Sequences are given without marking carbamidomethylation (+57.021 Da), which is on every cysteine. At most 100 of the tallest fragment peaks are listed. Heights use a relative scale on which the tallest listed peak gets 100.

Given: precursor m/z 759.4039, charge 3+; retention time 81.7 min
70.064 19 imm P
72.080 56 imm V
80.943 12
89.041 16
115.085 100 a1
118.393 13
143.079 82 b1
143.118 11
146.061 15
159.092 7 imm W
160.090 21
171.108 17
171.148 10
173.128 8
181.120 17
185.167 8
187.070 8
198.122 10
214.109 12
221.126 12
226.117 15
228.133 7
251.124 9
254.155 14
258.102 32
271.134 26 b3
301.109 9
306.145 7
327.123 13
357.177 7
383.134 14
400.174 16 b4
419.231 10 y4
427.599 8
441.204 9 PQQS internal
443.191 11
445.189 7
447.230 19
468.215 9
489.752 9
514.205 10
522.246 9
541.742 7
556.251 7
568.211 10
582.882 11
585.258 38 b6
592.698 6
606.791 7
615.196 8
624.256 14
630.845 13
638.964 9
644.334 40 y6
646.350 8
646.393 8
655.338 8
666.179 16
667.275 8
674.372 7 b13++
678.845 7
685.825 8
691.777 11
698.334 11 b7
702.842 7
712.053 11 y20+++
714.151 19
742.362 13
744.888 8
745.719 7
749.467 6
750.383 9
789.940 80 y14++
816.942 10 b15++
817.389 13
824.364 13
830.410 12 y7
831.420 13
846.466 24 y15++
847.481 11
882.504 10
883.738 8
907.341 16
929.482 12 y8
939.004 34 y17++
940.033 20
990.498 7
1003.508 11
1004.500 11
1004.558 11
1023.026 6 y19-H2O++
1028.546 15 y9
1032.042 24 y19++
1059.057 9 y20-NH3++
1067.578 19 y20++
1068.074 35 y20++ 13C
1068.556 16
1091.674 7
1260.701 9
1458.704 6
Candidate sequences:
1. (carb)-VAGENAIPRPVTVVWPQQSGK [about even]
Neutral mass: 2275.190 Da

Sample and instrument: Organism: Haloferax mediterranei ATCC 33500. Sample conditions: strain: R-4 (ATCC 33500); material: membrane fraction (detergent micelles); genotype: wild type; treatment: anaerobic with 50 mM nitrate (denitrifying); time: 6 days anaerobic incubation; medium: 20% salt water with 0.5% yeast extract; extract: Triton X-100 solubilised membrane proteins; method: reversed-phase peptide LC, positive ESI QTOF, Auto MS/MS. Digestion protease: trypsin. Which fragmentation method? CID.